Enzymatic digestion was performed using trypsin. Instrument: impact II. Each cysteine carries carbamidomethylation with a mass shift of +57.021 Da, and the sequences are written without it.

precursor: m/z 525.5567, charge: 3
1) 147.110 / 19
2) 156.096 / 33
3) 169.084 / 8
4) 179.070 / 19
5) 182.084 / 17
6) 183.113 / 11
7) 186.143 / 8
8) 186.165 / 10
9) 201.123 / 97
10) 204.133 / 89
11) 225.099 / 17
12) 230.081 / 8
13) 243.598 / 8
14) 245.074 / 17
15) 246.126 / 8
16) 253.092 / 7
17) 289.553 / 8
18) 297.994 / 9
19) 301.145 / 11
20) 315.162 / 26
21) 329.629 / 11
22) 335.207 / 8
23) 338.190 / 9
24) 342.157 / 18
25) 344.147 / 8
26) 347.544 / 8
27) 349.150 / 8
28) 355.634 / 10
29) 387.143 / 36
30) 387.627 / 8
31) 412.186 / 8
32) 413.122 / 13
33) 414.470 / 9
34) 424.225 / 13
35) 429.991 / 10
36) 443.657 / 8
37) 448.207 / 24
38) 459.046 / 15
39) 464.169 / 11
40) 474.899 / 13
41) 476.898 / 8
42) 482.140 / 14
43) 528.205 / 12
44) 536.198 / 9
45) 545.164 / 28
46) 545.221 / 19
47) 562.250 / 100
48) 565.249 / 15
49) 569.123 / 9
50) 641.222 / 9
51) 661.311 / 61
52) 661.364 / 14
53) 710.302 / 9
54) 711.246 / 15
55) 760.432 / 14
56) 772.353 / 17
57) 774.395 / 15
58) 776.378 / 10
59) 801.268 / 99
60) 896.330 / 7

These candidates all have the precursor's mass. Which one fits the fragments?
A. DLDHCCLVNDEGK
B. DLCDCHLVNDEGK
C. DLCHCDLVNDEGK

Chosen: A (DLDHCCLVNDEGK). Matched b and y ions: 8 for A, 6 for B and 6 for C.

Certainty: confident, 99%
Matched peaks:
ion	m/z
a2+	201.123
y2+	204.133
int(DH-CO)	225.099
int(DH)	253.092
y3-H2O+	315.162
b3+	344.147
int(DHC)	413.122
y4+	448.207
y5-NH3+	545.221
y5+	562.250
b5+	641.222
y6+	661.311
y7+	774.395
b6+	801.268
b7-H2O+	896.330